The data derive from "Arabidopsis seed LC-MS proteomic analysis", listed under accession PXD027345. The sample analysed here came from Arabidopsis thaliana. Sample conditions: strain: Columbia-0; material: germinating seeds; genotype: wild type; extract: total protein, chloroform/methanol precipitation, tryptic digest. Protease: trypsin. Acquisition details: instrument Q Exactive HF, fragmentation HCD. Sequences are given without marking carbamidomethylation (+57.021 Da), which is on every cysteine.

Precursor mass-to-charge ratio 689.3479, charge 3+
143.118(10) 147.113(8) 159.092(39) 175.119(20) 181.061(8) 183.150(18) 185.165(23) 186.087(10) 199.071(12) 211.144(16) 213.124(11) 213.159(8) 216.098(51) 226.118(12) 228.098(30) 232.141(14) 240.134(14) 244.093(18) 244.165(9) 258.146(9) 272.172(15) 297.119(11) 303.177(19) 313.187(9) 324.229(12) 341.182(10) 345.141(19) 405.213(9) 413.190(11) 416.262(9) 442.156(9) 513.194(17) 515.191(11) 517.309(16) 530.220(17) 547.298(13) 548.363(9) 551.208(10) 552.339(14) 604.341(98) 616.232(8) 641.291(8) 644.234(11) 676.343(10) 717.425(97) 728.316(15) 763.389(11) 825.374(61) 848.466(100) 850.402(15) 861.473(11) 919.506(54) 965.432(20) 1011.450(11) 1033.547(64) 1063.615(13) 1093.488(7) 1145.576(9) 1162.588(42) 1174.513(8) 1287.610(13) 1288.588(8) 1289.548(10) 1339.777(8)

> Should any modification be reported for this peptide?
Yes - acetylation on the N-terminus.

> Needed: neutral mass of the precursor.
Taking the proton mass 1.00728 off the m/z and then multiplying by 3 gives 2065.022 Da.

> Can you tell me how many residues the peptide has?
Peptide length = 17 residues.

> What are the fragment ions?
{"y1": 175.119, "y5": 641.291, "y6": 728.316, "y7": 825.374, "y7 2+": 413.190, "y8": 1011.450, "y9": 1174.513, "y10": 1289.548, "b2": 228.098, "b3": 341.182, "a3": 313.187, "imm. W": 159.092}

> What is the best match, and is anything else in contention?
[+42.0106]-ANLPILLDYWPSMFGMR - almost certain, 98%

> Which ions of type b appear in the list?
b2 and b3.

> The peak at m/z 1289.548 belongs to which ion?
The ion at m/z 1289.548 is y10, corresponding to the last 10 residues (DYWPSMFGMR), charge 1+.